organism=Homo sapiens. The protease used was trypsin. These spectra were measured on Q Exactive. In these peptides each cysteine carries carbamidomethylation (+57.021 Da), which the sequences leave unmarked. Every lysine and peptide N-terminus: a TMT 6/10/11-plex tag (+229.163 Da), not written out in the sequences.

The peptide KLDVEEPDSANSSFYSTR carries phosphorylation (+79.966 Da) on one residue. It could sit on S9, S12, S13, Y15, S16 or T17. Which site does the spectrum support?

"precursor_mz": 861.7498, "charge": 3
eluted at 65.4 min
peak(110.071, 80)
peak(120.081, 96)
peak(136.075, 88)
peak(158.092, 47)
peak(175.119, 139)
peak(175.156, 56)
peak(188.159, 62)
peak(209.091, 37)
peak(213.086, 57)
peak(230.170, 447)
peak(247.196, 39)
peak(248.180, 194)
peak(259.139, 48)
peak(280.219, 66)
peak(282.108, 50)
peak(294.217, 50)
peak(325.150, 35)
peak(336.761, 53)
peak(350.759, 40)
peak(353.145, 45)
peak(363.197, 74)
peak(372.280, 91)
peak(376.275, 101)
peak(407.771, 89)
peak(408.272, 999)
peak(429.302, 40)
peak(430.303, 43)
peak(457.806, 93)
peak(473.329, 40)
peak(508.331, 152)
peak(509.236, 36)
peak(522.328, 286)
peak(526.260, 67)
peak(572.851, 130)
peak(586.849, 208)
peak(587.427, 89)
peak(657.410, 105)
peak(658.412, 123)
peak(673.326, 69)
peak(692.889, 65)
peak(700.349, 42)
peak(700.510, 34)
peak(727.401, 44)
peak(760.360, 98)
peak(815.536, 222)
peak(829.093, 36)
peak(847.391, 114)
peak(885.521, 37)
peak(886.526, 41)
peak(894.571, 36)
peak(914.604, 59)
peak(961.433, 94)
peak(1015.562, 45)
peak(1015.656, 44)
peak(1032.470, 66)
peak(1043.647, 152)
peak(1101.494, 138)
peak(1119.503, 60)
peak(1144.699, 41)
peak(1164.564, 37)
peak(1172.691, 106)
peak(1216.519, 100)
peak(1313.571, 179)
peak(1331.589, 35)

Site = S9; peptide = KLDVEEPDS[Phospho]ANSSFYSTR. With the modification on S9 there is a fit to y7 at 847.391, y8 at 961.433 and y9 at 1032.470; with it on S12 there is not. S9, not S13, is consistent with y6 at 760.360, y7 at 847.391 and y8 at 961.433. It is S9, and not Y15, that fits y6 at 760.360, y7 at 847.391 and y8 at 961.433.

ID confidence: secure, 99%
Peaks accounted for:
immonium F	120.08
immonium Y	136.08
y1-NH3	158.09
y1	175.12
PD internal	213.09
tag ion	230.17
y2-NH3	259.14
b1++	294.22
b2++	350.76
y3	363.20
b3++	408.27
b4++	457.81
y4-NH3	509.24
b5++	522.33
y4	526.26
b6++	586.85
b1	587.43
y5	673.33
b8++	692.89
b2	700.51
b9-H3PO4++	727.40
y6	760.36
b3	815.54
prec-H3PO4+++	829.09
y7	847.39
b4	914.60
y8	961.43
a5	1015.66
y9	1032.47
b5	1043.65
y10-H3PO4	1101.49
a6	1144.70
b6	1172.69
y11-H3PO4	1216.52
y12-H3PO4	1313.57